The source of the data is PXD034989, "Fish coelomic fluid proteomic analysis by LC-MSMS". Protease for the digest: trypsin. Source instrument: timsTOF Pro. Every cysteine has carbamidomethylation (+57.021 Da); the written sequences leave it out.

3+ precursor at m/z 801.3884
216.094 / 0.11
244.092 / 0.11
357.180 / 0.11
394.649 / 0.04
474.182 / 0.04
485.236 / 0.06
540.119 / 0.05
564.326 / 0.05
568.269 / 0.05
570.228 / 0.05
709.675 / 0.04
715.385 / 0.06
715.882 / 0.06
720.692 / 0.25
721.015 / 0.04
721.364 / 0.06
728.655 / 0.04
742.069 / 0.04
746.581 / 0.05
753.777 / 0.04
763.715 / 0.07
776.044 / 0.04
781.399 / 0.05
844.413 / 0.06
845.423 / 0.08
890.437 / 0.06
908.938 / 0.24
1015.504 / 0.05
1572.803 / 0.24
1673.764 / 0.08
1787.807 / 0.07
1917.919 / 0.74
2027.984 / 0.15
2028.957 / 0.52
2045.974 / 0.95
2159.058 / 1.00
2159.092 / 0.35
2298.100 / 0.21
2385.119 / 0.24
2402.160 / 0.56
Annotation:
- y7, 890.437
- y14, 1572.803
- y15++, 844.413
- y16++, 908.938
- y17, 1917.919
- y18, 2045.974
- y19, 2159.058
- b2, 244.092
- b3, 357.180
- b4, 485.236
- y18-NH3, 2028.957
- b5-H2O, 568.269
- a2, 216.094
- QTED internal, 474.182
Candidate: NEIQTEDGSPVKDVTCEQKPK, high
PTMs: only the fixed ones
Theoretical neutral mass: 2401.1431 Da
Mass error: +0.1 ppm
Cleavages seen: 7 of 20
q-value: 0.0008
Stretches of unproven order: N1-E2, G8-V14, T15-K21